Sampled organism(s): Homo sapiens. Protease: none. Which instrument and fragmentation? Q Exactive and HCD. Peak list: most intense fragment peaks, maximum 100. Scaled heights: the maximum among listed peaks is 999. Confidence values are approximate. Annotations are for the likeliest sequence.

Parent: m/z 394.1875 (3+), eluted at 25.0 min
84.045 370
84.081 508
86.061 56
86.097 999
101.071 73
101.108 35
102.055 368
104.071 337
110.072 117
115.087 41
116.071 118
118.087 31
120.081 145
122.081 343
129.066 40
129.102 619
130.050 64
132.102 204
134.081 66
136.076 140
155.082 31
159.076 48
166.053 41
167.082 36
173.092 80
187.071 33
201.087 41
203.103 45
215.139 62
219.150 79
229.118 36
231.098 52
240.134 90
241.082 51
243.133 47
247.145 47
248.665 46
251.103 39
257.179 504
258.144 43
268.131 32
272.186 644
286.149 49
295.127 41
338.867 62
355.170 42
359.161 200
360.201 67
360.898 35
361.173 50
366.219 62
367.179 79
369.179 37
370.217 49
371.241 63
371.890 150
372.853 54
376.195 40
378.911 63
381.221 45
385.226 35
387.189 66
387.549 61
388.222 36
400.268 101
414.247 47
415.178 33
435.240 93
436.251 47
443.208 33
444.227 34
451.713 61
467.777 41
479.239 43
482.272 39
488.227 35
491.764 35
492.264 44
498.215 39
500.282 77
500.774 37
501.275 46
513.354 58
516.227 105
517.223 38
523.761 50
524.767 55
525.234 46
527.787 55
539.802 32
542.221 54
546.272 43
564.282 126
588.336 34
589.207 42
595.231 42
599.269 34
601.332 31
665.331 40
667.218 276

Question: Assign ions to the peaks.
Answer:
- immonium E-H2O, 84.045
- immonium K-NH3, 84.081
- immonium L/I, 86.097
- a1, 101.108
- immonium E, 102.055
- y1, 132.102
- y2-CH4SO, 215.139
- b2-H2O, 240.134
- b2, 258.144
- b3-H2O, 369.179
- y3-CH4SO, 371.241
- b3, 387.189
- y3, 435.240
- b7-NH3 2+, 443.208
- b7 2+, 451.713
- b4-H2O, 498.215
- y4-CH4SO, 500.282
- b4, 516.227
- b8 2+, 525.234
- y4-H2O, 546.272
- y4, 564.282
- b5-H2O, 599.269
- y5-CH4SO, 601.332
- y5, 665.331

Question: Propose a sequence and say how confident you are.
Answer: KEEETERM(+15.99)L
Match confidence: 99%
Alternatives: -

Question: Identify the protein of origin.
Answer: Exosome complex exonuclease RRP44 (DIS3, Q9Y2L1), residues 322 to 330.